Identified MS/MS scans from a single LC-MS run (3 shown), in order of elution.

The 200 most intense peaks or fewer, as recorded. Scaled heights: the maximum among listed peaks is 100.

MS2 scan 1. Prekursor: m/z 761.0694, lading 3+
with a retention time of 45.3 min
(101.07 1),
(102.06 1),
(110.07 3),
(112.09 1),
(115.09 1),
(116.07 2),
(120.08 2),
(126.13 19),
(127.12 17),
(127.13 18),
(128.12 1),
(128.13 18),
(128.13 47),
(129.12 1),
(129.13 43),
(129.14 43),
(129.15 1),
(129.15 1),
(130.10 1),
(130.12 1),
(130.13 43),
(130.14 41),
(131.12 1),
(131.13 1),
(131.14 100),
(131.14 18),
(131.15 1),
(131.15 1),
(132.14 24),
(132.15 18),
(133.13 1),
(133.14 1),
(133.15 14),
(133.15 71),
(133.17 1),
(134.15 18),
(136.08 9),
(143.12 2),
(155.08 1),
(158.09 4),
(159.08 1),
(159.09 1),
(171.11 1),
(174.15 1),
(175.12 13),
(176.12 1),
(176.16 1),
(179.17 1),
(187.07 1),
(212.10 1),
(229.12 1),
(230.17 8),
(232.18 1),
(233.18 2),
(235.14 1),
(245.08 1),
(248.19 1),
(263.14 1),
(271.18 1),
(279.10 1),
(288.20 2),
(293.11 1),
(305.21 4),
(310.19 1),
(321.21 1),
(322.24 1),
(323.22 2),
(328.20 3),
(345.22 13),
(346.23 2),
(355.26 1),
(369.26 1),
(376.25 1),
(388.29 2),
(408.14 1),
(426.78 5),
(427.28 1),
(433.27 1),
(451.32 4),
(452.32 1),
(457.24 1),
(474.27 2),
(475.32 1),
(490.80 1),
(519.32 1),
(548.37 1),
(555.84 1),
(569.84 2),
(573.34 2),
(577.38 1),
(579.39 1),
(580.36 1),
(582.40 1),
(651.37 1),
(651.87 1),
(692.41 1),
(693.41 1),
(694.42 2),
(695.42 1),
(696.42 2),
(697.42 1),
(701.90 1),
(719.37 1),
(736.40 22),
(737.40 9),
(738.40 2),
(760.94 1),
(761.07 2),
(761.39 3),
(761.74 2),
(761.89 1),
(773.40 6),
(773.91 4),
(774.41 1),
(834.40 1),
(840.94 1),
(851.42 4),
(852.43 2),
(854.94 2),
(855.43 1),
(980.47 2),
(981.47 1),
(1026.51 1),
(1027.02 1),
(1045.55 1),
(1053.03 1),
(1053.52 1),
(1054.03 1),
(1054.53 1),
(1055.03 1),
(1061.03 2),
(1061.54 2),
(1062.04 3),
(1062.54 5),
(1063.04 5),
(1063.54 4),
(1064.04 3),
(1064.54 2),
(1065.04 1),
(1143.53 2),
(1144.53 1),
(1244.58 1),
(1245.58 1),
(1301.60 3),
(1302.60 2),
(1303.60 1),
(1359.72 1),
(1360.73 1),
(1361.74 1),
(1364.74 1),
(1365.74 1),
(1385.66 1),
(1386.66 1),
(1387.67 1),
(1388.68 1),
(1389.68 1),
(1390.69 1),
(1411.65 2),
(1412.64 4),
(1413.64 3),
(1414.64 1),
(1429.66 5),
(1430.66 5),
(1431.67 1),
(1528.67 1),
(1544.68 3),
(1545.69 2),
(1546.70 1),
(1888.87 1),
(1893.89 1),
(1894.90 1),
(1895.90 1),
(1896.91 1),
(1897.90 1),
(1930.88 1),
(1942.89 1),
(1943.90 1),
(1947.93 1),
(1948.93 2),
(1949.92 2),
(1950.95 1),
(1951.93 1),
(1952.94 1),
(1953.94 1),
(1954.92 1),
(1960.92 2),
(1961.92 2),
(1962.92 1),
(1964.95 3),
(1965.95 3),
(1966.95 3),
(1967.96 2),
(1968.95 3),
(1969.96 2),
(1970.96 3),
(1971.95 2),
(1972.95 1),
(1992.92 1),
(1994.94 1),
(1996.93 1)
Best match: (+304.21)-K(+304.21)DQGTYEDYVEGLR (99%)
PTMs: a TMTpro tag on the N-terminus and a TMTpro tag on K1
Bonds covered: 13 of 13
Marked peaks: 101.07 [imm. Q] | 102.06 [imm. E] | 112.09 [imm. R-NH3] | 126.13 [reporter ion] | 127.12 [reporter ion] | 127.13 [reporter ion] | 128.12 [reporter ion] | 128.13 [reporter ion] | 128.13 [reporter ion] | 129.13 [reporter ion] | 129.14 [reporter ion] | 129.15 [reporter ion] | 130.13 [reporter ion] | 130.14 [reporter ion] | 131.14 [reporter ion] | 131.14 [reporter ion] | 131.15 [reporter ion] | 131.15 [reporter ion] | 132.14 [reporter ion] | 132.15 [reporter ion] | 133.14 [reporter ion] | 133.15 [reporter ion] | 133.15 [reporter ion] | 134.15 [reporter ion] | 136.08 [imm. Y] | 143.12 [GL-CO internal] | 158.09 [y1-NH3] | 159.08 [GT internal] | 171.11 [GL internal] | 175.12 [y1] | 176.12 [y1 isotope] | 187.07 [EG internal] | 229.12 [VE internal] | 235.14 [YV-CO internal] | 245.08 [ED internal] | 263.14 [YV internal] | 271.18 [y2-NH3] | 279.10 [DY internal] | 288.20 [y2] | 293.11 [YE internal] | 305.21 [whole tag] | 328.20 [y3-NH3] | 345.22 [y3] | 346.23 [y3 isotope] | 369.26 [b1++] | 408.14 [YED internal] | 426.78 [b2++] | 427.28 [b2++ isotope] | 457.24 [y4-NH3] | 474.27 [y4] | 490.80 [b3++] | 519.32 [b4++] | 569.84 [b5++] | 573.34 [y5] | 651.37 [b6++] | 651.87 [b6++ isotope] | 719.37 [y6-NH3] | 736.40 [y6] | 737.40 [y6 isotope] | 738.40 [y6 2nd isotope] | 761.07 [prec+++] | 773.40 [b8++] | 773.91 [b8++ isotope] | 774.41 [b8++ 2nd isotope] | 834.40 [y7-NH3] | 851.42 [y7] | 852.43 [y7 isotope] | 854.94 [b9++] | 855.43 [b9++ isotope] | 980.47 [y8] | 981.47 [y8 isotope] | 1143.53 [y9] | 1144.53 [y9 isotope] | 1244.58 [y10] | 1245.58 [y10 isotope] | 1301.60 [y11] | 1302.60 [y11 isotope] | 1303.60 [y11 2nd isotope] | 1411.65 [y12-H2O] | 1412.64 [y12-NH3] | 1413.64 [y12-NH3 isotope] | 1414.64 [y12-NH3 2nd isotope] | 1429.66 [y12] | 1430.66 [y12 isotope] | 1431.67 [y12 2nd isotope] | 1544.68 [y13] | 1545.69 [y13 isotope] | 1546.70 [y13 2nd isotope]

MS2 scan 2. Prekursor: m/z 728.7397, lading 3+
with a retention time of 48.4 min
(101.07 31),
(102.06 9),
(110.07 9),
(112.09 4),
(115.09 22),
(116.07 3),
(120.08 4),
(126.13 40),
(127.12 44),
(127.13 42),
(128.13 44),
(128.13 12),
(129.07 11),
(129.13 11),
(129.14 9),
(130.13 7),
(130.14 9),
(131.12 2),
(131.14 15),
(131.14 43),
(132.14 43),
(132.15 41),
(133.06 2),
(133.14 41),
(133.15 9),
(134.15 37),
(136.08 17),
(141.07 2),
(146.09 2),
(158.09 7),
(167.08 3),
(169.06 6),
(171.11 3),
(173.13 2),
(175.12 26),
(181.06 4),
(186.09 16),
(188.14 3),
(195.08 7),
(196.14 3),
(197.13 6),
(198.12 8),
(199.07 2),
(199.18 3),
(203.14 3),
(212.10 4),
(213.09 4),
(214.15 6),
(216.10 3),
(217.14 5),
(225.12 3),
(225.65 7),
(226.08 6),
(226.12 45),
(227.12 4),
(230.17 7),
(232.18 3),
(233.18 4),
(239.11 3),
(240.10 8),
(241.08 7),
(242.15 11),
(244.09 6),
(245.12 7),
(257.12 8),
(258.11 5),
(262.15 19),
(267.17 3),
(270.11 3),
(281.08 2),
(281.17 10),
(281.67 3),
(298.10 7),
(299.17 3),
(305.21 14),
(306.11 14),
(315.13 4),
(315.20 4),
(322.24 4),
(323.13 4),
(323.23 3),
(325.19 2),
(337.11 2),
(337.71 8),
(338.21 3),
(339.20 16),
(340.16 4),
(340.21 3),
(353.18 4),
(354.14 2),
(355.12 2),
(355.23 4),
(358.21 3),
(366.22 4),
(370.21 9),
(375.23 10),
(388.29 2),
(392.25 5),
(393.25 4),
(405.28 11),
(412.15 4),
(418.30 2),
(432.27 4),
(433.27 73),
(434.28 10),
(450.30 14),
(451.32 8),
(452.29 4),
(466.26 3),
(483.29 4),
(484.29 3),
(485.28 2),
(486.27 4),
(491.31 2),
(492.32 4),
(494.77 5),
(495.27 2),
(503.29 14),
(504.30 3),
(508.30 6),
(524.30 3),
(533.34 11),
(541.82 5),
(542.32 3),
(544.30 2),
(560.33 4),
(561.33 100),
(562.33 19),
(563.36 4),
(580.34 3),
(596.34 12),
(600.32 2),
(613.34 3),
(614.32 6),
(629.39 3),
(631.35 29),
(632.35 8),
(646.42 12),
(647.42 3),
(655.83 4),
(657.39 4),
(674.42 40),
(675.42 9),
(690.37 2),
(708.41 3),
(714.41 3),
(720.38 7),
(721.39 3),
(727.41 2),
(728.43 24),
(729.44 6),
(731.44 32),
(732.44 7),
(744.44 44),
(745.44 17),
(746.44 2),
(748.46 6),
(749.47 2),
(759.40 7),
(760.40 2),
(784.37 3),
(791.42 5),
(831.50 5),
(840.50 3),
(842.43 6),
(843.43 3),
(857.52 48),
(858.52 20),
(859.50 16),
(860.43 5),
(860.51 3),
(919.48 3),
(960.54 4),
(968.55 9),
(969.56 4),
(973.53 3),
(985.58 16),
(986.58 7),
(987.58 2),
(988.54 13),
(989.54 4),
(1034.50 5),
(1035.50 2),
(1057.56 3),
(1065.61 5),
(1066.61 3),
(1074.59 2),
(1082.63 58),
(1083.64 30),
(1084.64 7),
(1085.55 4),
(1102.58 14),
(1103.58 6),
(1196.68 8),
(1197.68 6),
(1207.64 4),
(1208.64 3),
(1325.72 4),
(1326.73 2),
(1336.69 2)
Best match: (+304.21)-QQLGQENPQLLQQISR (99%)
PTMs: a TMTpro tag on the N-terminus
Bonds covered: 15 of 15
Marked peaks: 101.07 [imm. Q] | 102.06 [imm. E] | 112.09 [imm. R-NH3] | 126.13 [reporter ion] | 127.12 [reporter ion] | 127.13 [reporter ion] | 128.13 [reporter ion] | 128.13 [reporter ion] | 129.13 [reporter ion] | 129.14 [reporter ion] | 130.13 [reporter ion] | 130.14 [reporter ion] | 131.14 [reporter ion] | 131.14 [reporter ion] | 132.14 [reporter ion] | 132.15 [reporter ion] | 133.14 [reporter ion] | 133.15 [reporter ion] | 134.15 [reporter ion] | 158.09 [y1-NH3] | 171.11 [LG internal] | 175.12 [y1] | 186.09 [GQ internal] | 198.12 [PQ-CO internal] | 212.10 [NP internal] | 214.15 [QL-CO internal] | 216.10 [EN-CO internal] | 226.08 [EN-H2O internal] | 226.12 [PQ internal] | 227.12 [PQ internal isotope] | 240.10 [QE-H2O internal] | 242.15 [QL internal] | 244.09 [EN internal] | 245.12 [y2-NH3] | 257.12 [QQ internal] | 258.11 [QE internal] | 262.15 [y2] | 299.17 [QLG internal] | 305.21 [whole tag] | 315.13 [GQE internal] | 339.20 [PQL internal] | 340.16 [NPQ internal] | 340.21 [PQL internal isotope] | 355.23 [QLL internal] | 358.21 [y3-NH3] | 370.21 [LQQ internal] | 375.23 [y3] | 405.28 [a1] | 433.27 [b1] | 434.28 [b1 isotope] | 452.29 [PQLL internal] | 483.29 [QLLQ internal] | 484.29 [y8-H2O++] | 485.28 [y4-H2O] | 486.27 [y4-NH3] | 503.29 [y4] | 504.30 [y4 isotope] | 533.34 [a2] | 541.82 [y9++] | 542.32 [y9++ isotope] | 544.30 [b2-NH3] | 561.33 [b2] | 562.33 [b2 isotope] | 580.34 [PQLLQ internal] | 613.34 [y5-H2O] | 614.32 [y5-NH3] | 631.35 [y5] | 632.35 [y5 isotope] | 646.42 [a3] | 647.42 [a3 isotope] | 657.39 [b3-NH3] | 674.42 [b3] | 675.42 [b3 isotope] | 708.41 [PQLLQQ internal] | 714.41 [b4-NH3] | 731.44 [b4] | 732.44 [b4 isotope] | 744.44 [y6] | 745.44 [y6 isotope] | 746.44 [y6 2nd isotope] | 831.50 [a5] | 840.50 [y7-NH3] | 857.52 [y7] | 858.52 [y7 isotope] | 859.50 [b5] | 860.51 [b5 isotope] | 960.54 [a6] | 968.55 [y8-NH3] | 969.56 [y8-NH3 isotope] | 985.58 [y8] | 986.58 [y8 isotope] | 987.58 [y8 2nd isotope] | 988.54 [b6] | 989.54 [b6 isotope] | 1065.61 [y9-NH3] | 1066.61 [y9-NH3 isotope] | 1074.59 [a7] | 1082.63 [y9] | 1083.64 [y9 isotope] | 1084.64 [y9 2nd isotope] | 1085.55 [b7-NH3] | 1102.58 [b7] | 1103.58 [b7 isotope] | 1196.68 [y10] | 1197.68 [y10 isotope] | 1325.72 [y11] | 1326.73 [y11 isotope]

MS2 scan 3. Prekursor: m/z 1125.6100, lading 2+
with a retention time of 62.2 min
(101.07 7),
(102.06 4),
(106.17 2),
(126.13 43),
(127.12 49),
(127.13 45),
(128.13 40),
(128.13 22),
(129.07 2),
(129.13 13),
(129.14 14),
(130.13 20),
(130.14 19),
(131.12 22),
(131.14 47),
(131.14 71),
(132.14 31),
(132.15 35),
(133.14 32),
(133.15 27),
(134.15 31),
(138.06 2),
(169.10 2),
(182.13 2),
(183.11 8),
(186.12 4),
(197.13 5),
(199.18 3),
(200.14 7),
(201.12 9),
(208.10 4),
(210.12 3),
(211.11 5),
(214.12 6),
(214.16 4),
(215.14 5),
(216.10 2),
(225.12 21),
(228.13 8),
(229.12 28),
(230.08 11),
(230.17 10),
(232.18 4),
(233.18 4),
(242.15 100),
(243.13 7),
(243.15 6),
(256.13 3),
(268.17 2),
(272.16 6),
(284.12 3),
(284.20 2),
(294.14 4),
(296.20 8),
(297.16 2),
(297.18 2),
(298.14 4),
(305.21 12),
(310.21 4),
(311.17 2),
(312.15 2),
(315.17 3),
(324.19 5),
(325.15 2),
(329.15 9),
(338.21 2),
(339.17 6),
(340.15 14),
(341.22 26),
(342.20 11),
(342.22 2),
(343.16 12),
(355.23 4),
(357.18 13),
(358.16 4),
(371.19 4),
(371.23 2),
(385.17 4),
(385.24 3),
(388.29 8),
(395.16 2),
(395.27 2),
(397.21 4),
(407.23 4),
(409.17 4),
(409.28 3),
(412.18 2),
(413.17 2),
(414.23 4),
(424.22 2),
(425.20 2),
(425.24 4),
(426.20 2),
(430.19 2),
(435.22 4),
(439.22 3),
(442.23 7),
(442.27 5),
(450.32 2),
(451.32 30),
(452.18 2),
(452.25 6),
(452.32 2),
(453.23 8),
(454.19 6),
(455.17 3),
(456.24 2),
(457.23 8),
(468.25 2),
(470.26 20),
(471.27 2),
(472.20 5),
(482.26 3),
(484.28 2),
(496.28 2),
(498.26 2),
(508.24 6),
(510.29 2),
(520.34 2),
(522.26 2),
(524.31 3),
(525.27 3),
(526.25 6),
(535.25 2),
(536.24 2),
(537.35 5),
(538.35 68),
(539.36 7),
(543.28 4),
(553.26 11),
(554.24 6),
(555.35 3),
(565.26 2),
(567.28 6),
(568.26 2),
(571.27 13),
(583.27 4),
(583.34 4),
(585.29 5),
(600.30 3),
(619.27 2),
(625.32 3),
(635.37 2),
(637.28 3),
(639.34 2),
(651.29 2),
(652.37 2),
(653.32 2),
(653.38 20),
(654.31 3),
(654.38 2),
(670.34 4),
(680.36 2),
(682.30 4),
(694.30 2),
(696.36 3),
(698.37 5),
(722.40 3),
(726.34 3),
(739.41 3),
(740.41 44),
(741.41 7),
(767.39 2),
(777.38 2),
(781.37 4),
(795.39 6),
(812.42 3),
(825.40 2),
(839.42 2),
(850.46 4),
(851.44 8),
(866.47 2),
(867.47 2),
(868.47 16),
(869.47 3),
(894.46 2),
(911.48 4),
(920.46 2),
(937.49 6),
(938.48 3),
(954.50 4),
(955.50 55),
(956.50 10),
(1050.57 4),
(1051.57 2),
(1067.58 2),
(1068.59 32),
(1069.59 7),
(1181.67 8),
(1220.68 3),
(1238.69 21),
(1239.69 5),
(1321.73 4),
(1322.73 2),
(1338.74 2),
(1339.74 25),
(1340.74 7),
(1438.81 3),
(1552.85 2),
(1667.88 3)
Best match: LQVELDNVTGLLSQSDSK(+304.21) (99%)
PTMs: a TMTpro tag on K18
Bonds covered: 16 of 17
Marked peaks: 101.07 [imm. Q] | 102.06 [imm. E] | 126.13 [reporter ion] | 127.12 [reporter ion] | 127.13 [reporter ion] | 128.13 [reporter ion] | 128.13 [reporter ion] | 129.13 [reporter ion] | 129.14 [reporter ion] | 130.13 [reporter ion] | 130.14 [reporter ion] | 131.14 [reporter ion] | 131.14 [reporter ion] | 132.14 [reporter ion] | 132.15 [reporter ion] | 133.14 [reporter ion] | 133.15 [reporter ion] | 134.15 [reporter ion] | 183.11 [VT-H2O internal] | 186.12 [NV-CO internal] | 200.14 [QV-CO internal] | 201.12 [VT internal] | 211.11 [VE-H2O internal] | 214.12 [NV internal] | 214.16 [a2] | 215.14 [EL-CO internal] | 216.10 [SQ internal] | 225.12 [b2-NH3] | 228.13 [QV internal] | 229.12 [VE internal] | 230.08 [DN internal] | 242.15 [b2] | 243.13 [EL internal] | 243.15 [b2 isotope] | 272.16 [TGL internal] | 284.20 [GLL internal] | 297.16 [NVT-H2O internal] | 305.21 [whole tag] | 315.17 [NVT internal] | 324.19 [b3-NH3] | 329.15 [DNV internal] | 339.17 [QVE-H2O internal] | 340.15 [ELD-H2O internal] | 341.22 [b3] | 342.20 [VEL internal] | 342.22 [b3 isotope] | 343.16 [LDN internal] | 357.18 [QVE internal] | 358.16 [ELD internal] | 371.23 [VTGL internal] | 385.24 [TGLL internal] | 430.19 [DNVT internal] | 442.23 [LDNV internal] | 442.27 [a4] | 451.32 [y1] | 452.25 [b4-H2O] | 452.32 [y1 isotope] | 453.23 [b4-NH3] | 457.23 [VELD internal] | 470.26 [b4] | 471.27 [b4 isotope] | 472.20 [ELDN internal] | 520.34 [y2-H2O] | 538.35 [y2] | 539.36 [y2 isotope] | 555.35 [a5] | 583.34 [b5] | 635.37 [y3-H2O] | 653.38 [y3] | 654.38 [y3 isotope] | 680.36 [b6-H2O] | 698.37 [b6] | 722.40 [y4-H2O] | 740.41 [y4] | 741.41 [y4 isotope] | 795.39 [b7-NH3] | 812.42 [b7] | 850.46 [y5-H2O] | 851.44 [y5-NH3] | 868.47 [y5] | 869.47 [y5 isotope] | 894.46 [b8-NH3] | 911.48 [b8] | 937.49 [y6-H2O] | 938.48 [y6-NH3] | 955.50 [y6] | 956.50 [y6 isotope] | 1050.57 [y7-H2O] | 1051.57 [y7-NH3] | 1068.59 [y7] | 1069.59 [y7 isotope] | 1181.67 [y8] | 1220.68 [y9-H2O] | 1238.69 [y9] | 1239.69 [y9 isotope] | 1321.73 [y10-H2O] | 1322.73 [y10-H2O isotope] | 1339.74 [y10] | 1340.74 [y10 isotope] | 1438.81 [y11] | 1552.85 [y12] | 1667.88 [y13]

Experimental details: The specimen is from Homo sapiens. Time-resolved IMPRINTS-CETSA was used to profile changes in protein thermal stability and abundance in HEK293 cells treated with urolithin. Cells from three biological replicates treated with DMSO or urolithin for 30 min, 2 h, 6 h and 12 h were heated and multiplexed with TMT16 labels, and each multiplex was fractionated before LC-MS. HEK293 cells treated, heat-challenged (IMPRINTS-CETSA), soluble proteins digested, TMT16-labelled, pooled and fractionated offline; fractions analysed by LC-MS/MS on a Q Exactive. The proteins were cleaved with trypsin. Instrument = Q Exactive; fragmentation = HCD.